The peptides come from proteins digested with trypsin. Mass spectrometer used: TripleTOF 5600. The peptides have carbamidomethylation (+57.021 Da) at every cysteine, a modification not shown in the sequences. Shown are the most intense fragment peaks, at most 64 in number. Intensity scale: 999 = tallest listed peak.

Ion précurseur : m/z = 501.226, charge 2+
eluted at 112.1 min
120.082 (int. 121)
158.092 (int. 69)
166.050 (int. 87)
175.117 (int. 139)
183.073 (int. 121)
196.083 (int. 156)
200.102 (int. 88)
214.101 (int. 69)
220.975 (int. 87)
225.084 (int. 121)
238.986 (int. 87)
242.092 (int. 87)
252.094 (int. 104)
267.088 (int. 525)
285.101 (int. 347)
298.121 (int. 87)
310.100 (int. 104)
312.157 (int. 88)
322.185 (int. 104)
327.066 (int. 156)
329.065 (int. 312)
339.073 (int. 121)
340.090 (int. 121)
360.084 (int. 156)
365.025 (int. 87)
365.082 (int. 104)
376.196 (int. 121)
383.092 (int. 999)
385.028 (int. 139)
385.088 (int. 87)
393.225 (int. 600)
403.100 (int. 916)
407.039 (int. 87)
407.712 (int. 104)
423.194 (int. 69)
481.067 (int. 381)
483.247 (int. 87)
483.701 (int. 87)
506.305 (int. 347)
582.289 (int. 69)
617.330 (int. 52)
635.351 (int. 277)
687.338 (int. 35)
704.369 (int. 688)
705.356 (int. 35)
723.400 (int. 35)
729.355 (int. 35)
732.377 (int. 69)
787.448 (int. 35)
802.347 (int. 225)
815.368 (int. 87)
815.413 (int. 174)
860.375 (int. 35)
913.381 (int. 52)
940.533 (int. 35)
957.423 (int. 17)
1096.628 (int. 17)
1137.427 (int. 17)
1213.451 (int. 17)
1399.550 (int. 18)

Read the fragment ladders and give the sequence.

For precursor m/z 501.226 and charge 2+: neutral mass 1000.437 Da.

y ions in order from the C-terminus, measured from water plus a proton (19.018):
y1 175.117: +156.099 = R
y2 322.185: +147.068 = F
y3 393.225: +71.040 = A
y4 506.305: +113.080 = L/I
y5 635.351: +129.046 = E
y6 802.347: +166.996 = S(+79.97)
Interval from the last y ion to the full peptide (MH+): 199.10 = a gap that fits A + Q (order open)

That gives (199.10 Da)S(+79.97)ELAFR; these steps do not settle the rest. Read L as L or I.

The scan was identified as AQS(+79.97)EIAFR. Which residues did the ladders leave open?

AQ weighs 199.096, for the gap of 199.10.
Calculated mass 1000.438 Da; observed 1000.437 Da.

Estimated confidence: 99%
Fragment annotation:
175.117,y1+
322.185,y2+
393.225,y3+
506.305,y4+
635.351,y5+
802.347,y6+
200.102,b2+
158.092,y1-NH3+
376.196,y3-NH3+
617.330,y5-H2O+
704.369,y6-H3PO4+
913.381,y7-NH3+
183.073,b2-NH3+
582.289,b6-H3PO4+
729.355,b7-H3PO4+
120.082,imm(F)